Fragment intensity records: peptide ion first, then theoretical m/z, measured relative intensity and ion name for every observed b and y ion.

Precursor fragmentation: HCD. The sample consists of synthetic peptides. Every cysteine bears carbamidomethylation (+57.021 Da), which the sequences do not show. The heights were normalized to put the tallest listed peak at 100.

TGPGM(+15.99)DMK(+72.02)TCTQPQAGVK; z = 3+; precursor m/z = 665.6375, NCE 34
147.113 : 100 [y1]
159.076 : 39 [b2]
246.181 : 19 [y2]
256.129 : 6 [b3]
313.151 : 49 [b4]
460.186 : 10 [b5]

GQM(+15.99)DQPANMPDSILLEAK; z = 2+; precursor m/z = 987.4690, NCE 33
147.113 : 100 [y1]
186.087 : 77 [b2]
218.150 : 38 [y2]
333.123 : 35 [b3]
347.193 : 34 [y3]
448.150 : 30 [b4]
460.277 : 40 [y4]
573.361 : 39 [y5]
576.208 : 33 [b5]
651.342 : 43 [y12++]
985.556 : 71 [y9]
1398.730 : 47 [y13]

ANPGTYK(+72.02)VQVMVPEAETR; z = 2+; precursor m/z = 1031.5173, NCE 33
175.119 : 100 [y1]
283.140 : 11 [b3]
702.342 : 53 [y6]
804.389 : 15 [b7]
903.457 : 15 [b8]
932.451 : 31 [y8]
1159.578 : 42 [y10]
1258.646 : 48 [y11]
1458.762 : 23 [y12]

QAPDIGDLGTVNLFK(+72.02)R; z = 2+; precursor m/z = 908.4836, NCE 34
175.119 : 77 [y1]
200.103 : 31 [b2]
375.235 : 18 [y2]
522.303 : 20 [y3]
582.288 : 62 [b6]
635.388 : 11 [y4]
749.430 : 33 [y5]
808.936 : 12 [y14++]
848.499 : 25 [y6]
949.547 : 15 [y7]
1006.568 : 90 [y8]
1119.652 : 60 [y9]
1234.679 : 20 [y10]
1291.700 : 100 [y11]
1404.785 : 31 [y12]
1519.812 : 21 [y13]
1616.864 : 40 [y14]

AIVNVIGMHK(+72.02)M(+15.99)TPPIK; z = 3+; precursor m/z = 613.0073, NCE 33
147.113 : 40 [y1]
185.128 : 100 [b2]
260.197 : 6 [y2]
284.197 : 8 [b3]
357.250 : 18 [y3]
398.240 : 10 [b4]
454.302 : 93 [y4]
497.308 : 7 [b5]
520.284 : 20 [y8++]
555.350 : 12 [y5]
585.804 : 3 [y9++]
614.315 : 48 [y10++]
670.857 : 69 [y11++]
702.385 : 12 [y6]
720.391 : 31 [y12++]
777.413 : 51 [y13++]
826.947 : 41 [y14++]
902.502 : 19 [y7]
1039.560 : 22 [y8]
1170.601 : 9 [y9]
1227.622 : 41 [y10]
1340.707 : 41 [y11]

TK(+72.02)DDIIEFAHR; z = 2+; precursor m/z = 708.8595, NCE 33
175.119 : 36 [y1]
302.171 : 29 [b2]
312.178 : 12 [y2]
330.167 : 2 [y5++]
383.215 : 12 [y3]
417.198 : 12 [b3]
530.283 : 23 [y4]
532.225 : 21 [b4]
645.309 : 5 [b5]
658.336 : 2 [y10++]
659.326 : 52 [y5]
758.393 : 2 [b6]
772.410 : 56 [y6]
885.494 : 25 [y7]
1000.521 : 42 [y8]
1115.548 : 100 [y9]
1315.664 : 3 [y10]

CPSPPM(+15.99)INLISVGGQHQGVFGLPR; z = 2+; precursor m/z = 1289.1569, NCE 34
175.119 : 100 [y1]
272.172 : 72 [y2]
1252.655 : 68 [y12]
1438.755 : 76 [y14]
1551.839 : 50 [y15]

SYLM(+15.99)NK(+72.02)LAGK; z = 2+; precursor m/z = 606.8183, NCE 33
147.113 : 37 [y1]
204.134 : 82 [y2]
251.103 : 100 [b2]
275.171 : 62 [y3]
364.187 : 26 [b3]
388.255 : 42 [y4]
425.229 : 8 [y7++]
481.771 : 22 [y8++]
505.255 : 4 [b8++]
511.222 : 6 [b4]
563.302 : 2 [y9++]
588.372 : 22 [y5]
625.265 : 3 [b5]
702.414 : 87 [y6]
825.381 : 7 [b6]
849.450 : 85 [y7]
962.534 : 67 [y8]

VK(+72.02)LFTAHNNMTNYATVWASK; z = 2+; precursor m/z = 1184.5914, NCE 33
147.113 : 24 [y1]
234.145 : 58 [y2]
300.192 : 100 [b2]
305.182 : 43 [y3]
413.276 : 63 [b3]
491.261 : 82 [y4]

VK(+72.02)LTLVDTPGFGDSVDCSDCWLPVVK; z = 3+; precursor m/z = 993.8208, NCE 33
147.113 : 20 [y1]
173.128 : 18 [y3++]
246.181 : 23 [y2]
300.192 : 23 [b2]
314.207 : 26 [b5++]
413.276 : 16 [b3]
442.302 : 100 [y4]
514.324 : 9 [b4]
555.386 : 11 [y5]
627.408 : 15 [b5]
726.476 : 8 [b6]
741.466 : 7 [y6]
841.503 : 5 [b7]
942.551 : 9 [b8]
1019.456 : 4 [y18++]

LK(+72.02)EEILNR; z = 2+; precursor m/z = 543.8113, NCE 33
175.119 : 64 [y1]
289.162 : 7 [y2]
314.207 : 26 [b2]
402.246 : 8 [y3]
443.250 : 10 [b3]
487.269 : 5 [y7++]
515.330 : 40 [y4]
644.373 : 60 [y5]
773.415 : 100 [y6]
973.531 : 19 [y7]